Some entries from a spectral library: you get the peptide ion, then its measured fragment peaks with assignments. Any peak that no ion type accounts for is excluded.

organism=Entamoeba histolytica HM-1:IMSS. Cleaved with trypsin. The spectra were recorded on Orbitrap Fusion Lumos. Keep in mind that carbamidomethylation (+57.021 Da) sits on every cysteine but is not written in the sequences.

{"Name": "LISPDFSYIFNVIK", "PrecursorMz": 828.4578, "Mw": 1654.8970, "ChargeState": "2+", "masses": [199.1806, 227.1755, 298.1762, 300.1187, 314.2070, 360.1564, 447.1864, 473.3090, 620.3784, 671.8560, 733.4611, 896.5244, 983.5546, 1112.6174, 1130.6243, 1245.6428, 1342.7111], "heights": [100.0, 49.7, 72.3, 22.2, 12.6, 21.2, 13.8, 12.4, 26.0, 18.1, 25.2, 21.1, 28.1, 33.7, 18.8, 23.7, 18.0], "ann": ["a2", "b2", "internal ISP", "internal SPD", "b3", "internal PDF", "internal SPDF", "y4", "y5", "y11^2+", "y6", "y7", "y8", "y9-H2O", "y9", "y10", "y11"]}
Confidence: high

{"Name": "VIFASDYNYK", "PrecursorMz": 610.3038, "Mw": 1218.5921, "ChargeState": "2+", "masses": [129.1022, 130.0861, 136.0757, 147.1128, 185.1647, 191.1179, 213.1598, 219.1129, 233.1648, 250.1184, 261.1597, 274.1038, 278.1135, 306.1459, 310.1762, 360.2281, 366.1297, 393.1408, 407.1922, 421.1714, 424.2191, 480.1722, 495.2236, 570.2562, 587.2825, 702.3100, 772.3179, 789.3403, 842.3640, 843.3486, 860.3774, 989.4351, 990.4252, 1007.4456, 1120.5310], "heights": [7.0, 2.6, 10.1, 4.7, 100.0, 11.1, 34.1, 7.8, 7.4, 1.8, 3.7, 1.7, 5.9, 1.3, 8.5, 4.5, 2.1, 1.9, 5.3, 3.4, 13.2, 3.7, 1.5, 2.2, 15.2, 5.9, 2.1, 29.6, 2.1, 1.7, 28.1, 2.8, 3.6, 55.7, 3.0], "ann": ["y1-H2O", "y1-NH3", "Y immonium", "y1", "a2", "internal FA-CO", "b2", "internal FA", "internal IF-CO", "internal YN-CO", "internal IF", "internal ASD", "internal YN", "internal FAS", "y2", "b3", "internal SDY", "internal DYN", "y3-NH3", "internal FASD", "y3", "internal SDYN", "y8-H2O^2+", "y4-NH3", "y4", "y5", "y6-NH3", "y6", "y7-H2O", "y7-NH3", "y7", "y8-H2O", "y8-NH3", "y8", "y9"]}
Confidence: high

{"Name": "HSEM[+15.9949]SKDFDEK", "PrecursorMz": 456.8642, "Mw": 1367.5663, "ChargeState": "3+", "masses": [147.1127, 225.0985, 258.1453, 276.1550, 354.1405, 435.5334, 538.2533, 547.2164, 588.2119, 607.2512, 653.2787], "heights": [58.6, 19.7, 100.0, 54.6, 22.0, 14.1, 17.1, 15.3, 14.9, 14.5, 36.9], "ann": ["y1", "b2", "y2-H2O", "y2", "b3", "prec-CH4SO^3+", "y4", "b9^2+", "b5", "y10-H2O^2+", "y5"]}
Confidence: high

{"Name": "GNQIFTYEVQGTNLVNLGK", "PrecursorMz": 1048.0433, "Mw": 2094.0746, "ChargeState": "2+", "masses": [155.0452, 172.0717, 186.1237, 204.1345, 214.1549, 228.1345, 242.1502, 243.1093, 272.1365, 282.1204, 283.1039, 300.1304, 317.2184, 385.2197, 396.1879, 413.2146, 431.2615, 530.3297, 541.2277, 543.2563, 560.2824, 643.4126, 644.3066, 757.4559, 806.3856, 858.5040, 915.5258, 936.4098, 1026.5592, 1043.5829, 1142.6538, 1253.6827, 1254.6808, 1271.6958, 1434.7595, 1535.8074, 1664.8708, 1665.8639, 1682.8762, 1795.9508, 1796.9603], "heights": [5.8, 22.3, 5.7, 34.0, 7.1, 7.0, 9.0, 8.1, 7.4, 6.7, 20.6, 100.0, 13.0, 8.2, 8.3, 22.3, 43.3, 18.3, 5.0, 5.2, 6.0, 11.0, 5.0, 12.4, 5.8, 7.0, 45.0, 5.7, 21.5, 26.0, 29.2, 5.0, 6.0, 32.1, 26.2, 33.8, 5.5, 8.2, 37.2, 5.4, 7.0], "ann": ["b2-NH3", "b2", "y2-H2O", "y2", "internal QI-CO", "internal VQ", "internal QI", "internal NQ", "a3", "b3-H2O", "b3-NH3", "b3", "y3", "a4", "b4-NH3", "b4", "y4", "y5", "internal FTYE", "b5-NH3", "b5", "y6", "b6-NH3", "y7", "b7-H2O", "y8", "y9", "b8-NH3", "y10-NH3", "y10", "y11", "y12-H2O", "y12-H2O 13C", "y12", "y13", "y14", "y15-H2O", "y15-H2O 13C", "y15", "y16", "y16 13C"]}
Confidence: high